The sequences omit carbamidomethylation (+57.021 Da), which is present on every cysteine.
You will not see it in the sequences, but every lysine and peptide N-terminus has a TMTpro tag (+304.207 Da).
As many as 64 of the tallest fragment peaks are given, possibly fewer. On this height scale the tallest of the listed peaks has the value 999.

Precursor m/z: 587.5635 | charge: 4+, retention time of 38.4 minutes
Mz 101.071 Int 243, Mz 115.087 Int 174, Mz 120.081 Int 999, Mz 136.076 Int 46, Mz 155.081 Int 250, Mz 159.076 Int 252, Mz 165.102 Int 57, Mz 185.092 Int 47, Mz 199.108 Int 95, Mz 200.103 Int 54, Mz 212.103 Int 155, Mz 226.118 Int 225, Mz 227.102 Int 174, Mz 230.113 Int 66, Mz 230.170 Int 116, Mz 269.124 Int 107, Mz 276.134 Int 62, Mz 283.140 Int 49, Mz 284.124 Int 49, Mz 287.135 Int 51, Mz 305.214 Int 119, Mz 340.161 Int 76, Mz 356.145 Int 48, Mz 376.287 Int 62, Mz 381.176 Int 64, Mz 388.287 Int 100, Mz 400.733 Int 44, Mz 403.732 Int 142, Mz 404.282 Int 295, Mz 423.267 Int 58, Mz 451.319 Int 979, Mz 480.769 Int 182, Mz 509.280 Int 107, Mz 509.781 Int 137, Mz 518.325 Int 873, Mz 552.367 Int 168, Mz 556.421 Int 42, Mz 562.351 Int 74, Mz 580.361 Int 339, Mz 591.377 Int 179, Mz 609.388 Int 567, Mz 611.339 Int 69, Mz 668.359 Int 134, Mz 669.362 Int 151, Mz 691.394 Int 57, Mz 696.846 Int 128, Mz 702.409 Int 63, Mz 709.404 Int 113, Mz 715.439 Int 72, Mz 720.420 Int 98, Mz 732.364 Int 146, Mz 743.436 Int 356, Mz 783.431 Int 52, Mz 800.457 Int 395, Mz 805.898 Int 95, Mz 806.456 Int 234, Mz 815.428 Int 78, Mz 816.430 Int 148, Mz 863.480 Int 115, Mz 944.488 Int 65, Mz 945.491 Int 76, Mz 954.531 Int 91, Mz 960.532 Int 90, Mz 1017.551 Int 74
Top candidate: RRLDECEEAFQGTK
Confidence: 0.99
Mods: only the fixed ones | Calculated mass: 2346.2247 Da | Precursor mass error: +0.1 ppm | Intensity explained: 36% | Bond coverage: 7 of 13 | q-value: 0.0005 | Neutral mass: 2346.225 Da
Peaks accounted for: [(120.081, "imm. F"), (451.319, "y1"), (609.388, "y3"), (101.071, "imm. Q"), (591.377, "y3-H2O"), (552.367, "y2"), (732.364, "b9^2+"), (696.846, "b8^2+"), (305.214, "cleaved tag"), (269.124, "internal-QGT-H2O"), (720.420, "y4-NH3"), (805.898, "b10^2+"), (423.267, "b4^2+"), (287.135, "internal-QGT")]

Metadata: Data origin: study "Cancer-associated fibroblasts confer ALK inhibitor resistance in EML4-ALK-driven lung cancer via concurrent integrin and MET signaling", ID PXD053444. The sample derives from Homo sapiens. Conditions of this sample: run type: fraction series; extract: whole proteome (no phospho-enrichment); tmt channels: vehicle (DMSO) or ALK inhibitor (AL1), monoculture or coculture with fibroblasts, 4 replicates each; fraction: 11. Digest: trypsin. The instrument in this experiment was Q Exactive; ions were fragmented by HCD.